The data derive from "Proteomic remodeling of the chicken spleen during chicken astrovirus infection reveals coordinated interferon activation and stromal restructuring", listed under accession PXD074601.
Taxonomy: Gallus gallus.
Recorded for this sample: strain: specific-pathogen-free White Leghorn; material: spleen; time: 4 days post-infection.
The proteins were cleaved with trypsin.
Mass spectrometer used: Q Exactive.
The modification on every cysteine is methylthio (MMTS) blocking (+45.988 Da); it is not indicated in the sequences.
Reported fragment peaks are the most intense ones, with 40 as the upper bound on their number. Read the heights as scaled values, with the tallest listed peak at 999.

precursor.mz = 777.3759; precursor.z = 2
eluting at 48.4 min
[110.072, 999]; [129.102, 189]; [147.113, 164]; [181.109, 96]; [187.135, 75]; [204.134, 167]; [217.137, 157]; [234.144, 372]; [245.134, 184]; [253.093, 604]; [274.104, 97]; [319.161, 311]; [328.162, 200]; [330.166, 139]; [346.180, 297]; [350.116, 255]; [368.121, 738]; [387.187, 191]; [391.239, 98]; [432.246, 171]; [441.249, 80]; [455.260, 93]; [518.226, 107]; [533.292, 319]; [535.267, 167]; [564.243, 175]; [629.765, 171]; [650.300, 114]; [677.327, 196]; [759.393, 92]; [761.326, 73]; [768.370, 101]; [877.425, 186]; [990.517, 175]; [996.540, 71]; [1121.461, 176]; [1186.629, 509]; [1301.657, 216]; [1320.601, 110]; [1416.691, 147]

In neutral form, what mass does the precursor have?
1552.737 Da = 2 × (m/z − 1.00728).

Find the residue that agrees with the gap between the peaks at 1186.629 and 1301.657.
A residue mass of 115.027, that of aspartate (D), matches the observed gap of 115.028.

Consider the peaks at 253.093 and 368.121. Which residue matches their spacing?
The difference is 115.028, which corresponds to aspartate (D), residue mass 115.027.

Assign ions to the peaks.
y1 +K: 147.113
y2 +S: 234.144
y5 +SVD: 535.267
y6 +D: 650.300
y8 +VQ: 877.425
y9 +L: 990.517
y11 +PV: 1186.629
y12 +D: 1301.657
y13 +D: 1416.691
b2 +HD: 253.093
b3 +D: 368.121
b5 +PV: 564.243
b6 +L: 677.327
b12: 1320.601
y1-H2O: 129.102
y7-NH3: 761.326
b3-H2O: 350.116
prec-H2O++: 768.370
immonium H: 110.072

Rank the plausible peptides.
HDDPVLVQDSVDSK (prob. 99%)

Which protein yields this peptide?
Caspase-6 (CASP6, A0A1D5PPP7), residues 180 to 193.

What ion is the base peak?
m/z 110.072: immonium H, the immonium ion of histidine.

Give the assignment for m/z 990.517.
The ion observed at m/z 990.517 is y9. It represents the last 9 residues (LVQDSVDSK), charge 1+.